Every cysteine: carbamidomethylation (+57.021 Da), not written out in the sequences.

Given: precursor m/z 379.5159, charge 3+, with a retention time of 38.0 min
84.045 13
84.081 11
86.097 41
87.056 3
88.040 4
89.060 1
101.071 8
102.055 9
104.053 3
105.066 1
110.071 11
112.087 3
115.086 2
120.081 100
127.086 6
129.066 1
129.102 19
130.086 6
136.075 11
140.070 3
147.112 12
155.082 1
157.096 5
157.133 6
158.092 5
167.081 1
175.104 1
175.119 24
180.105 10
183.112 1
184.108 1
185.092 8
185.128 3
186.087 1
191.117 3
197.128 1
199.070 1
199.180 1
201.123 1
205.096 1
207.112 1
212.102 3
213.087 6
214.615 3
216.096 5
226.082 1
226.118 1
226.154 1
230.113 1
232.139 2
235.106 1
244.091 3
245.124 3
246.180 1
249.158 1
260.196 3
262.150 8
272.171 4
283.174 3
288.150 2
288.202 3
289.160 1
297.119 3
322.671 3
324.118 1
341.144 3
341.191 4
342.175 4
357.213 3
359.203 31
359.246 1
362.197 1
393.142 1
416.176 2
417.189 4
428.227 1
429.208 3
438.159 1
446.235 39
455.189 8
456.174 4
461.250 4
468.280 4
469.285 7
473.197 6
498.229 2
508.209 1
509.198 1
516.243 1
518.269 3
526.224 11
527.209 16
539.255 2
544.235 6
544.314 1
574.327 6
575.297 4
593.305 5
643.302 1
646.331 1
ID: QTENAFSPSR
Estimated probability: 99%
Mods: none
Formula: C47H73N15O18
Calculated mass: 1135.5258 Da
Precursor mass error: +0.1 ppm
Cleavages seen: 7 of 9
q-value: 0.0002
Source protein: Caldesmon 1 (Cald1, E9QA16)
Protein positions: 248-257
Species: Mus musculus
Measured neutral mass: 1135.526 Da
Order not shown by the fragments: Q1-T2, E3-N4
Fragment assignments: y1 = 175.119; y2 = 262.150; y3 = 359.203; y3++ = 180.105; y4 = 446.235; y5 = 593.305; b2 = 230.113; b4 = 473.197; b5 = 544.235; y1-NH3 = 158.092; y2-NH3 = 245.124; y3-H2O = 341.191; y3-NH3 = 342.175; y4-H2O = 428.227; y4-NH3 = 429.208; y4-H2O++ = 214.615; y5-H2O = 575.297; y5-H2O++ = 288.150; y6-H2O = 646.331; b2-H2O = 212.102; b2-NH3 = 213.087; b3-H2O = 341.144; b4-H2O = 455.189; b4-NH3 = 456.174; b5-H2O = 526.224; b5-NH3 = 527.209; a1 = 101.071; a5 = 516.243; internal SP-CO = 157.096; internal SP-H2O = 167.081; internal SP = 185.092; internal NA = 186.087; internal FS-CO = 207.112; internal EN-CO = 216.096; internal EN-H2O = 226.082; internal FS = 235.106; internal EN = 244.091; internal TENA = 416.176; E-H2O immonium = 84.045; N immonium = 87.056; E immonium = 102.055; R-NH3 immonium = 112.087; F immonium = 120.081

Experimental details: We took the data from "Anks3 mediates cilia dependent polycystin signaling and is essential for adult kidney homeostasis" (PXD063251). The sample analysed here came from Mus musculus. Conditions of this sample: strain: Pkd1 flox/flox; Pax8rtTA; TetOCre; material: primary kidney cell culture; extract: anti-Anks3 immunoprecipitate, 75 kDa gel band. The enzyme used for digestion was trypsin. Tandem mass spectra were obtained on Q Exactive Plus.